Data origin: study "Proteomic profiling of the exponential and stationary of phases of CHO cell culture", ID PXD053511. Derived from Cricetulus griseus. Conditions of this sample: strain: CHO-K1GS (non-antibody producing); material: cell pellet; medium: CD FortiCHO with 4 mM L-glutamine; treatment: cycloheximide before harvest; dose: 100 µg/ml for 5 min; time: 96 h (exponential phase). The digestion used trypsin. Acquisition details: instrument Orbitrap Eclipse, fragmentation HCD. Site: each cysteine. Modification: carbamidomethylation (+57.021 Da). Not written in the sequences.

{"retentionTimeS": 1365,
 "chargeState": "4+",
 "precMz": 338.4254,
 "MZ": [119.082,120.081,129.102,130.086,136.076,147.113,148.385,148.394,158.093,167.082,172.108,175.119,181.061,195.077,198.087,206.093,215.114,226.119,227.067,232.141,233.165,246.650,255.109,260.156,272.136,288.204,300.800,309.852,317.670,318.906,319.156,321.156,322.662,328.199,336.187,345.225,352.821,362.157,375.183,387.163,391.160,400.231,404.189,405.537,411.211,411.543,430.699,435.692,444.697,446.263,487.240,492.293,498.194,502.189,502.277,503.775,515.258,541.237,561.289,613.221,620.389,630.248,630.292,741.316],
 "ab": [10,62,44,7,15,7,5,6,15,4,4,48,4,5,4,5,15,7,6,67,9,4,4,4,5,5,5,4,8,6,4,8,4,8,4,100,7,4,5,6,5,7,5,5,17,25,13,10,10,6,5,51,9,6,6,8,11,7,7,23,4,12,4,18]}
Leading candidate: TQDDRDKFLGR
How sure: high, 99%
Lower-ranked matches: none found
Modified residues: none; Chemical formula: C56H91N19O20; Explained intensity: 53%; Backbone bonds with an ion: 8 of 10; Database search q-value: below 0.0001; Residues whose order the peaks leave open: T1-Q2, R5-D6
Fragment ions:
- 175.119: y1
- 232.141: y2
- 345.225: y3
- 492.293: y4
- 246.650: y4++
- 620.389: y5
- 446.263: y7++
- 503.775: y8++
- 336.187: y8+++
- 561.289: y9++
- 158.093: y1-NH3
- 215.114: y2-NH3
- 328.199: y3-NH3
- 272.136: int(DR)
- 387.163: int(DDR)
- 400.231: int(RDK)
- 502.189: int(DDRD)
- 515.258: int(DRDK)
- 120.081: imm. F